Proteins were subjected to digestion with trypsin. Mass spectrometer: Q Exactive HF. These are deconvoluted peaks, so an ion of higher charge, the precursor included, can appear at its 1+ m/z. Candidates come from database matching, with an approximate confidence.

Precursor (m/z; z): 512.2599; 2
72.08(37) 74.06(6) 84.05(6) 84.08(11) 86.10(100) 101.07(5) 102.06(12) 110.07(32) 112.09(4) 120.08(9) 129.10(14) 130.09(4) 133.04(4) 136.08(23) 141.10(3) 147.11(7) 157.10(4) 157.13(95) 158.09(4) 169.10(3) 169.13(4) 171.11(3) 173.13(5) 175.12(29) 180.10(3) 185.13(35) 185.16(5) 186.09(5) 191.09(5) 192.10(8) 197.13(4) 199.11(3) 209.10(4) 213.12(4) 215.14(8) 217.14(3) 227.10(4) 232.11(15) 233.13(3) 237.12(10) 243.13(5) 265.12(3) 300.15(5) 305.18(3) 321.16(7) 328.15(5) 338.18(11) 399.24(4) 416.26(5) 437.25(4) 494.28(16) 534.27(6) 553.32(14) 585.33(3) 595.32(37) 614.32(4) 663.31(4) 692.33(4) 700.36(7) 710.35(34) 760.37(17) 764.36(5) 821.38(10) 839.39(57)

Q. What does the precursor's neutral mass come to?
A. (m/z − 1.00728) × 2 = 1022.505 Da.

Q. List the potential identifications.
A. {"ALEDTGVYR": "high"}

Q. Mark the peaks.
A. 72.08 [Imm-V], 74.06 [Imm-T], 84.05 [Imm-E-18], 86.10 [Imm-L/I], 102.06 [Imm-E], 112.09 [Imm-R-17], 136.08 [Imm-Y], 157.13 [a2], 158.09 [y1-17], 175.12 [y1], 185.13 [b2], 215.14 [internal-LE-28], 243.13 [internal-LE], 321.16 [y2-17], 338.18 [y2], 437.25 [y3], 494.28 [y4], 595.32 [y5], 710.35 [y6], 821.38 [y7-18], 839.39 [y7]